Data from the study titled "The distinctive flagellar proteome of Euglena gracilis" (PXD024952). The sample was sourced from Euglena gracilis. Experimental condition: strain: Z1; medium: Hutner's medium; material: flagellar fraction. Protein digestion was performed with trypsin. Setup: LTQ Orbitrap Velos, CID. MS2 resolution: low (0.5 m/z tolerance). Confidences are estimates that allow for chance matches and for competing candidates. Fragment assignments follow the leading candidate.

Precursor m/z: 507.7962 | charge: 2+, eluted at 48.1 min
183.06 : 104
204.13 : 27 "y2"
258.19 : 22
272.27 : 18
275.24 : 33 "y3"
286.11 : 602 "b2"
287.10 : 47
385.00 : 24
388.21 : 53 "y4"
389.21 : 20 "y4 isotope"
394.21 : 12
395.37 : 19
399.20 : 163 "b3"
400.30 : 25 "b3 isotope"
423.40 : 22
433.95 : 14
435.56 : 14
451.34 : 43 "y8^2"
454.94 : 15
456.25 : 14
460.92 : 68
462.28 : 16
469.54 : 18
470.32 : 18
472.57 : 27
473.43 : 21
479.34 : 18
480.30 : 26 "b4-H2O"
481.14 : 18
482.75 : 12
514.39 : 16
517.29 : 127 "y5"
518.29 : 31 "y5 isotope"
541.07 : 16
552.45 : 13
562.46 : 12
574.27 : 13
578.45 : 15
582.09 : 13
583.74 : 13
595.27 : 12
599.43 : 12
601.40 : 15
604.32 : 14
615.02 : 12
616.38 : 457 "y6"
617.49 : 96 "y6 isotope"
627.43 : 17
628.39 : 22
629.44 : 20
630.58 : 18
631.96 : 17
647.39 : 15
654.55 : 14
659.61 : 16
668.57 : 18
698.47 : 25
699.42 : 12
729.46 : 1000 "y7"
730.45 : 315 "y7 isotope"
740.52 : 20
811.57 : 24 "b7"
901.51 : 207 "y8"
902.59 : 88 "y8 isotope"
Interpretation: ID[Carbamidomethyl]IVELAGK
Certainty: good
Alternative assignments: none close
Elemental formula: C45H79N11O15
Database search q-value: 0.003
From protein: Phosphoglycerate kinase (PGKS, Q66PT2)
Position in protein: 259-267
Observed mass: 1013.578 Da
Residues whose order the peaks leave open: G8-K9